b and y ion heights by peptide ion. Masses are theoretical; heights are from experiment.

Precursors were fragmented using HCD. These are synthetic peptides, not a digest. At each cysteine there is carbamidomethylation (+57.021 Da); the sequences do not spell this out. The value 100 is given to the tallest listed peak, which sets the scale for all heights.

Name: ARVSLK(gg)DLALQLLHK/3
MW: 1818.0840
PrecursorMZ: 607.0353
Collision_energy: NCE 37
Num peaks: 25
147.113 25 y1
228.146 12 b2
284.172 100 y2
327.214 6 b3
385.238 7 b6^2+
397.256 29 y3
411.763 5 y7^2+
414.246 53 b4
442.751 11 b7^2+
468.305 6 y8^2+
510.340 37 y4
527.330 63 b5
534.812 10 b9^2+
591.354 6 b10^2+
638.398 34 y5
751.482 66 y6
769.468 32 b6
822.520 67 y7
884.495 75 b7
935.604 19 y8
997.579 11 b8
1050.631 17 y9
1068.616 18 b9
1181.700 6 b10
1535.927 3 b13

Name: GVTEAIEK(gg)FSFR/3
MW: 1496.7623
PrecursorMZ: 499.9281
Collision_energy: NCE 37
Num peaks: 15
157.097 27 b2
175.119 24 y1
258.145 9 b3
322.187 15 y2
399.716 4 y5^2+
409.219 60 y3
458.225 1 b5
464.238 2 y6^2+
520.780 4 y7^2+
556.288 100 y4
798.426 48 y5
927.468 97 y6
1040.552 34 y7
1111.589 41 y8
1240.632 1 y9

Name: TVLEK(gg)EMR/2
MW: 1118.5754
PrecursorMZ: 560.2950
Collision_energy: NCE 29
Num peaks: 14
175.119 6 y1
201.123 38 b2
306.159 8 y2
314.207 5 b3
339.174 2 y4^2+
403.695 3 y5^2+
435.202 8 y3
443.250 2 b4
460.237 36 y6^2+
509.771 4 y7^2+
677.340 23 y4
806.383 38 y5
919.467 100 y6
1018.535 2 y7

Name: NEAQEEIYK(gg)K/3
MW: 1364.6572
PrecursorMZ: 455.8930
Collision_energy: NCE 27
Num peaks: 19
147.113 9 y1
244.093 32 b2
276.661 8 y3^2+
315.130 17 b3
333.203 6 y4^2+
389.251 28 y2
397.724 1 y5^2+
443.188 11 b4
462.245 1 y6^2+
526.275 4 y7^2+
552.314 100 y3
561.793 6 y8^2+
572.231 22 b5
626.314 10 y9^2+
665.398 39 y4
701.274 20 b6
794.441 15 y5
814.358 2 b7
923.483 23 y6